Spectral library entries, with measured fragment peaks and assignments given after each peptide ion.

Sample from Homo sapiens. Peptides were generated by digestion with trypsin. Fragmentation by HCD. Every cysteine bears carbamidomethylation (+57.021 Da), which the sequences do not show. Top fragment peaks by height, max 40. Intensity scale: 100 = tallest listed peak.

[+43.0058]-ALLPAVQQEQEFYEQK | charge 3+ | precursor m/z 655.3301
```
136.075=13 [immonium Y]
141.102=6 [int(PA-CO)]
147.113=9 [y1]
169.097=21 [int(PA)]
177.112=9
185.129=4
189.087=3
200.139=15 [a2]
228.134=100 [b2]
240.098=5
258.145=7 [y2-NH3]
268.165=12 [int(PAV)]
275.171=8 [y2]
313.223=3 [a3]
341.218=18 [b3]
386.205=6 [y3-H2O]
396.225=10 [int(PAVQ)]
404.213=8 [y3]
524.282=7 [int(PAVQQ)]
567.278=12 [y4]
621.299=3
653.326=6 [int(PAVQQE)]
714.352=12 [y5]
715.344=6
725.349=6
803.873=8 [y13-NH3²⁺]
812.386=44 [y13²⁺]
843.392=10 [y6]
868.925=7 [y14²⁺]
882.446=3
910.425=3
971.445=9 [y7]
1033.514=3
1057.479=5
1100.494=9 [y8]
1102.505=3
1228.555=11 [y9]
1339.590=6 [y10-NH3]
1356.593=7 [y10]
1357.615=6
```
Reliability: 0.99

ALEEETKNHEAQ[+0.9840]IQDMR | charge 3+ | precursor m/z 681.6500
```
147.112=13
155.127=12
157.133=100 [a2]
175.118=18 [y1]
185.128=53 [b2]
185.165=6
212.102=5
215.138=7
216.097=6
241.082=6 [int(EE-H2O)]
242.149=15 [int(IQ)]
249.160=8
254.149=7
256.174=13
259.092=13 [int(EE)]
262.084=6
267.108=7 [int(HE)]
278.153=13
306.158=94 [y2]
371.199=6
549.242=7 [y4]
662.330=15 [y5]
678.366=6
727.370=6
763.351=13
791.375=20 [y6]
799.398=6
800.388=12
801.393=13 [b7]
862.404=28 [y7]
868.389=6
891.466=31
942.512=6
991.453=26 [y8]
1084.525=14
1120.549=6
1121.574=5
1128.514=15 [y9]
1242.550=14 [y10]
1607.000=5
```
Reliability: 0.99